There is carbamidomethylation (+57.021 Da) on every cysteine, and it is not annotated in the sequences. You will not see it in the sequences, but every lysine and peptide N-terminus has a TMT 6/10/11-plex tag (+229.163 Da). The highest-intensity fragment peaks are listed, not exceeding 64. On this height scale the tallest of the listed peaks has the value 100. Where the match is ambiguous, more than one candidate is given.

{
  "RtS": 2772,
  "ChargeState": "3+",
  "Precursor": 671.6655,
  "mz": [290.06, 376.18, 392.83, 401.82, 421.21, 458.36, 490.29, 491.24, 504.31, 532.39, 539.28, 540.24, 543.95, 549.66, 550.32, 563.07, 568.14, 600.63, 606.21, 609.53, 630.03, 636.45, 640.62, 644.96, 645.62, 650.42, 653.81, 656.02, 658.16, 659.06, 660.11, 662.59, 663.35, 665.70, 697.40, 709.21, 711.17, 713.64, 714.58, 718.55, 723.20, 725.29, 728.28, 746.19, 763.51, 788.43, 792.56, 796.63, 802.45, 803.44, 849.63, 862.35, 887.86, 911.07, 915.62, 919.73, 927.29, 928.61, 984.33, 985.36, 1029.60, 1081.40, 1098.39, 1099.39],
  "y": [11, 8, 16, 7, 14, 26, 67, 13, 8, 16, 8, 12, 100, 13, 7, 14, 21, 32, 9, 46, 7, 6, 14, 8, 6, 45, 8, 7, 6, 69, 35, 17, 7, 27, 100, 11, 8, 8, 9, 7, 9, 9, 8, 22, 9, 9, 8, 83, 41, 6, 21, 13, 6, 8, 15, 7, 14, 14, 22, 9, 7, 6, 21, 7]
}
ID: FIPGSALNGMVEM[Oxidation]MDR - favoured, 70% / FIPGSALNGMVEMM[Oxidation]DR - outside chance, 25%
From protein: Isoleucine--tRNA ligase, mitochondrial (IARS2, Q9NSE4)
Residues: 501-516
Observed mass: 2011.975 Da
Fragment assignments (first sequence): 290.06: y2, 421.21: y3, 490.29: b2, 491.24: b2 isotope, 543.95: b9 2+, 549.66: y9 2+, 568.14: y4, 600.63: b10-H2O 2+, 606.21: y10 2+, 609.53: b10 2+, 659.06: b11 2+, 665.70: prec-H2O 3+, 697.40: y5, 796.63: b13 2+ or y6, 802.45: b6, 803.44: b6 isotope, 862.35: b14 2+, 911.07: b15-H2O 2+, 915.62: b7, 927.29: y7, 984.33: y8, 985.36: y8 isotope, 1029.60: b8, 1081.40: y9-NH3, 1098.39: y9, 1099.39: y9 isotope

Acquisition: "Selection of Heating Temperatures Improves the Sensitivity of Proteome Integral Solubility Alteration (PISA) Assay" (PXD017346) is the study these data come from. Species: Homo sapiens. Conditions of this sample: material: cell line lysate. Digest: trypsin. For these measurements the instrument was Orbitrap Fusion and fragmentation was done by CID. Fragment masses are of low resolution, good to about 0.5 m/z.